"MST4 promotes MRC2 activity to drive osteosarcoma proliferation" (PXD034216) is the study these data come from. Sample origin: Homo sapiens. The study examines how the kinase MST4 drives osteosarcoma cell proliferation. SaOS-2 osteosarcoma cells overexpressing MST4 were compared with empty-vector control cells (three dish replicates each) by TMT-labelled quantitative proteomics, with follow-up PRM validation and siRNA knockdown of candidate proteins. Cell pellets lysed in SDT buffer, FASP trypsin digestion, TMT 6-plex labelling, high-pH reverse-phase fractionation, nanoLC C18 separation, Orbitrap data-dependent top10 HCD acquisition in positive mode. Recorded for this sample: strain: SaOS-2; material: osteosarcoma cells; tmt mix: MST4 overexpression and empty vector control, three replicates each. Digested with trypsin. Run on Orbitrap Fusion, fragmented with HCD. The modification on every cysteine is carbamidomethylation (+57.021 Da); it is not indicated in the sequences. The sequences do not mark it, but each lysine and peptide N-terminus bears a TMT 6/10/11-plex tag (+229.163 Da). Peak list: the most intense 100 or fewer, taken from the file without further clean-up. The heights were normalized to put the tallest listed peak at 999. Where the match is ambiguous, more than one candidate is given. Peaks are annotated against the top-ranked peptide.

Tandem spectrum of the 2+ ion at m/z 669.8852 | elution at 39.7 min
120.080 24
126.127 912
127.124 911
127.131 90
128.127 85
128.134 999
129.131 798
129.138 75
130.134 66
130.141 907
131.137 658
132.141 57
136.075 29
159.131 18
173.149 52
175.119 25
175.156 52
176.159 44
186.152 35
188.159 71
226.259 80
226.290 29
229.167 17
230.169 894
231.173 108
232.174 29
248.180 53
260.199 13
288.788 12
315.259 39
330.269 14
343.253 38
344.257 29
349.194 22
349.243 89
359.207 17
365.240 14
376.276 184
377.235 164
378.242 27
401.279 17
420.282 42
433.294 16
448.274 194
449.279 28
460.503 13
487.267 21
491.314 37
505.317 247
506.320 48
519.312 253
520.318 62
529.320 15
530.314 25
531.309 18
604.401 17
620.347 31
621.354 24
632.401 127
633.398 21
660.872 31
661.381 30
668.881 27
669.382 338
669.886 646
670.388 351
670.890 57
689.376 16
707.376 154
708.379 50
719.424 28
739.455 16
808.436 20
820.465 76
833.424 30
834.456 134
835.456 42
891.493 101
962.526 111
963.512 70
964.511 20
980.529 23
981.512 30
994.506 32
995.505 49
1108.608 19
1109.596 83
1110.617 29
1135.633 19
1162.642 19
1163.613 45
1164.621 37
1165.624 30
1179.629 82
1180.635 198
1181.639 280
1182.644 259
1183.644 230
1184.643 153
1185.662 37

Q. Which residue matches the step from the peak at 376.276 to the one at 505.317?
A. The difference is 129.041, which corresponds to glutamate (E), residue mass 129.043.

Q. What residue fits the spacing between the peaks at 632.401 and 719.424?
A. The interval measures 87.023 and matches serine (S), residue mass 87.032.

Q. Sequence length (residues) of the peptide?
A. Peptide length = 8 residues.

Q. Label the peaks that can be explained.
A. immonium F 120.08 | reporter ion 126.13 | reporter ion 127.12 | reporter ion 127.13 | reporter ion 128.13 | reporter ion 128.13 | reporter ion 129.13 | reporter ion 129.14 | reporter ion 130.13 | reporter ion 130.14 | reporter ion 131.14 | reporter ion M+1 132.14 | tag ion 230.17 | tag ion M+1 231.17 | tag ion M+2 232.17 | a1 349.24 | y1 376.28 | b1 377.24 | b1 M+1 378.24 | a2 420.28 | b2 448.27 | b2 M+1 449.28 | a3 491.31 | y2 505.32 | y2 M+1 506.32 | b3 519.31 | b3 M+1 520.32 | a4 604.40 | y3 620.35 | y3 M+1 621.35 | b4 632.40 | prec-18^2 660.87 | prec^2 669.89 | prec^2 M+1 670.39 | prec^2 M+2 670.89 | y4-18 689.38 | y4 707.38 | y4 M+1 708.38 | b5 719.42 | y5 820.47 | b6 834.46 | b6 M+1 835.46 | y6 891.49 | y7 962.53 | b7 963.51 | b7 M+1 964.51

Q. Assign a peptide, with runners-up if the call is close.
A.
#1 FAAISDEK [0.99]

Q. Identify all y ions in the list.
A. y1, y2, y3, y4, y5, y6 and y7.

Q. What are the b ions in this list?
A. b1, b2, b3, b4, b5, b6 and b7.

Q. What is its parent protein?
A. HEAT repeat-containing protein 1 (HEATR1, Q9H583), residues 1115 to 1122.